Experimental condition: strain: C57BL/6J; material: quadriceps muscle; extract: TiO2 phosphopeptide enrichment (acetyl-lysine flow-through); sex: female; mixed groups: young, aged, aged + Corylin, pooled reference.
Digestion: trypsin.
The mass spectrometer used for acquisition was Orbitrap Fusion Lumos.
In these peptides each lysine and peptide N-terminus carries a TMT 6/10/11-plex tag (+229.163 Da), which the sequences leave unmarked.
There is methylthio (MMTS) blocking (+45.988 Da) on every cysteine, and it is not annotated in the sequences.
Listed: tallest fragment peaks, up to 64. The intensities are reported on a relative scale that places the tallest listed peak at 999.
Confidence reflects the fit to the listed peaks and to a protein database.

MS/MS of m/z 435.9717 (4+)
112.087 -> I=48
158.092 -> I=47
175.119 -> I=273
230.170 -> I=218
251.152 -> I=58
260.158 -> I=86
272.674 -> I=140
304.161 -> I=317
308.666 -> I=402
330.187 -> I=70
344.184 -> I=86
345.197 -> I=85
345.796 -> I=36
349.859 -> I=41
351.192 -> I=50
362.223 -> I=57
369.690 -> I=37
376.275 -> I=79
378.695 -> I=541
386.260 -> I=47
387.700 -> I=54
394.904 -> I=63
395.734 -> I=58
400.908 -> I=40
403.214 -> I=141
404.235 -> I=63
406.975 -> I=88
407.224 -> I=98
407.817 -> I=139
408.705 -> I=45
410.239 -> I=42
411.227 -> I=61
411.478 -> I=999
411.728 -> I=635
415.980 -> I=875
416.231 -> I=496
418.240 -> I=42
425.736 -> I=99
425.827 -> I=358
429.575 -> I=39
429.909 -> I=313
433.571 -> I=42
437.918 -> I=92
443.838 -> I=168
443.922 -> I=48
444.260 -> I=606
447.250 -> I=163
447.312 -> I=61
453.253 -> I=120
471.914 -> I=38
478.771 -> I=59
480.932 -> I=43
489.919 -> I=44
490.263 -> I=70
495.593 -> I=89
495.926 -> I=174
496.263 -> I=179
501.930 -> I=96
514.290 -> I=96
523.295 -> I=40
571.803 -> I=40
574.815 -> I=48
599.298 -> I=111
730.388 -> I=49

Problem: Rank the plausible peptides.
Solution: DRDAS(ph)PKEER [0.99]

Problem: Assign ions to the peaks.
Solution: 112.087: immonium R-NH3; 158.092: y1-NH3; 175.119: y1; 230.170: cleaved tag; 251.152: b2^2; 304.161: y2; 308.666: b3^2; 344.184: b4^2; 345.197: b1; 378.695: b5-H3PO4^2; 395.734: y4^2; 411.478: p-H3PO4^4; 411.728: p-H3PO4^4+i; 444.260: y5^2; 478.771: y6-H3PO4^2; 514.290: y7-H3PO4^2; 571.803: y8-H3PO4^2; 599.298: b3-NH3

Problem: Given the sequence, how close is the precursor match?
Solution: The expected m/z is 435.9725, making the error -1.9 ppm.

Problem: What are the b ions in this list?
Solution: b1, b2, b3 and b4.

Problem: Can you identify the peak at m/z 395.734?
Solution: That's y4^2 at m/z 395.734, in other words the last 4 residues (KEER), charge 2+.

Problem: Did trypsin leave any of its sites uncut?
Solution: Yes, 2: after R2 and K7.